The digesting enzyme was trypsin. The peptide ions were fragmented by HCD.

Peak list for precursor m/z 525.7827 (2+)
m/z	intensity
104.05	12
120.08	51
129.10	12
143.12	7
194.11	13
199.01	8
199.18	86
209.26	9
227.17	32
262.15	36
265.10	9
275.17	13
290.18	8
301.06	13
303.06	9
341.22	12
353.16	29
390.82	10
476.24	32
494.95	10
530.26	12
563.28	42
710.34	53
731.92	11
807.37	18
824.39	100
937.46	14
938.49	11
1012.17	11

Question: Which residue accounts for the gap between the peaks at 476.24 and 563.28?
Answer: gap=87.04; residue=serine (S); residue mass=87.03

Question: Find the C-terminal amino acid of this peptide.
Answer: Residue: lysine (K).

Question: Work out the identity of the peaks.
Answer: {"y3": 275.17, "y5": 476.24, "y6": 563.28, "y7": 710.34, "y8": 824.39, "y9": 937.46, "b2": 227.17, "b3": 341.22, "y1-H2O": 129.10, "y8-NH3": 807.37, "a2": 199.18, "Imm-F": 120.08}

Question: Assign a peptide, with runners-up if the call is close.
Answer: ILNFSSNAGK, confident, 99%

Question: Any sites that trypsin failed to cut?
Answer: No missed cleavages.

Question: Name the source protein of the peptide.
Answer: Membrane protein (CD630_05170, Q188W6), residues 6 to 15.

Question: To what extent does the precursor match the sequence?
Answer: From the calculated m/z, 525.7826, an error of +0.3 ppm follows.